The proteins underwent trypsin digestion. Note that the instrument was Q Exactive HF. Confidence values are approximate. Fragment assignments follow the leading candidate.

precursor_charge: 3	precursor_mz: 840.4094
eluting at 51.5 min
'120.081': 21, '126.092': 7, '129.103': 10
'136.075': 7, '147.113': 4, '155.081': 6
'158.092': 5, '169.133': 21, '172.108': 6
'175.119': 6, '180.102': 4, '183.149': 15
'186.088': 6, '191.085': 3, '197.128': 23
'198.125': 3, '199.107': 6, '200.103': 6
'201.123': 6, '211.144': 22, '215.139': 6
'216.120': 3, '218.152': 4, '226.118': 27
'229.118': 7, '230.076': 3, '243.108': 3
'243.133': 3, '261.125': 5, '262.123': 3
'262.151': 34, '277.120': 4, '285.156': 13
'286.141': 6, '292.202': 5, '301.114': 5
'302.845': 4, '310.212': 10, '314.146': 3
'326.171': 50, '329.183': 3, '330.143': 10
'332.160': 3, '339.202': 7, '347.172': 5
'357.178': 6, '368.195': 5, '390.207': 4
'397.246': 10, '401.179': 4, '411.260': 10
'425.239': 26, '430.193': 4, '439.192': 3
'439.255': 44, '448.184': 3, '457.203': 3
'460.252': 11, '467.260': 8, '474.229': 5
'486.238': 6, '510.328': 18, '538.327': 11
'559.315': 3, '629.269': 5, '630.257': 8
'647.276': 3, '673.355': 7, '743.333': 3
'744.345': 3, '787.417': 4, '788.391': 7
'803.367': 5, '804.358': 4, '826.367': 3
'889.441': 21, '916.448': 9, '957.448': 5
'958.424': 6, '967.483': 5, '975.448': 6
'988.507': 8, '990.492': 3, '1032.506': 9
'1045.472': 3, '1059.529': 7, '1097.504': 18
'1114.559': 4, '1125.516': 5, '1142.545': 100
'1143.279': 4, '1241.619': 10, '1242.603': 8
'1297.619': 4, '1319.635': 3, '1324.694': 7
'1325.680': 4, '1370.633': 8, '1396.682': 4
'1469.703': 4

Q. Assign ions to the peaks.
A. 147.113 y1 | 218.152 y2 | 460.252 y4 | 559.315 y5 | 673.355 y6 | 788.391 y7 | 889.441 y8 | 988.507 y9 | 1059.529 y10 | 200.103 b2 | 347.172 b3 | 647.276 b6 | 975.448 b9 | 129.103 y1-H2O | 201.123 y2-NH3 | 329.183 y3-NH3 | 486.238 y9-NH3^2 | 330.143 b3-NH3 | 401.179 b4-NH3 | 629.269 b6-H2O | 630.257 b6-NH3 | 743.333 b7-NH3 | 957.448 b9-H2O | 958.424 b9-NH3 | 1396.682 b13-CH4SO | 172.108 a2 | 120.081 imm F

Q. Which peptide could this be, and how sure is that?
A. QAFANDLTNPQLM[Oxidation]AVTDNVNQAK
Confidence: very strong

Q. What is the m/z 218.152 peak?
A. The peak at m/z 218.152 is y2: the last 2 residues (AK), charge 1+.